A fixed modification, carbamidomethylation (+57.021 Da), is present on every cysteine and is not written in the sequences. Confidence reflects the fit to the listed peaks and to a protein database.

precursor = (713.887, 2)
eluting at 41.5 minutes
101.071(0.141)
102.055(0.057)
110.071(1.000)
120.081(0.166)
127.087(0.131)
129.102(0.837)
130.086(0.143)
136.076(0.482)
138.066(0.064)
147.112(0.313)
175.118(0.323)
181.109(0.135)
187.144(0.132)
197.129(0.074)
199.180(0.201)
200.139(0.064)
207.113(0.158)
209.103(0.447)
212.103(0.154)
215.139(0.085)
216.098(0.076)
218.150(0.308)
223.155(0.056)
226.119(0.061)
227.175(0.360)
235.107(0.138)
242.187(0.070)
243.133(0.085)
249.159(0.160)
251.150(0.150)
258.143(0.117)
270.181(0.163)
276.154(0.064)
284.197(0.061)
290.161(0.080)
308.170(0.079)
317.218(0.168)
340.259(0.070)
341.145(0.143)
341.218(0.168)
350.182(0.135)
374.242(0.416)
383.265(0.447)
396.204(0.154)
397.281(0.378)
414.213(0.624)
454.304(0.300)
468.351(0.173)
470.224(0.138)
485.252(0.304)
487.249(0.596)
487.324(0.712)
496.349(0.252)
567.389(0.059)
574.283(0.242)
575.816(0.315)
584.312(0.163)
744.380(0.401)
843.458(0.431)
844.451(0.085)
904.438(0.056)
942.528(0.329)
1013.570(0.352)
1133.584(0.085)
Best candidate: YLHAVVGLSPNEK
Match confidence: almost certain
Molecular formula: C65H103N17O19
Monoisotopic mass: 1425.7616 Da
Share of listed intensity explained: 58%
Bonds covered: 9 of 12
Protein: Scavenger receptor class B member 1 (DPMN_097738, A0A9D4LDU4)
Order taken from the database: Y1-L2, G7-L8, P10-N11
Explained peaks:
110.07,imm(H)
129.10,y1-H2O
414.21,b3
487.25,y4
136.08,imm(Y)
209.10,int HA
843.46,y8
744.38,y7
1013.57,y10
942.53,y9
575.82,y11 2+
147.11,y1
485.25,b4
574.28,y5
270.18,int AVV
584.31,b5
249.16,a2
212.10,int PN
396.20,b3-H2O
251.15,int LH
130.09,y1-NH3
341.15,int PNE
470.22,y4-NH3
181.11,int HA-CO
258.14,y2-H2O
1133.58,y11-NH3
308.17,int HAV
276.15,y2
102.06,imm(E)
223.16,int LH-CO

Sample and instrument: Organism of origin: Dreissena polymorpha. The peptides result from digestion with trypsin. The data come from Q Exactive.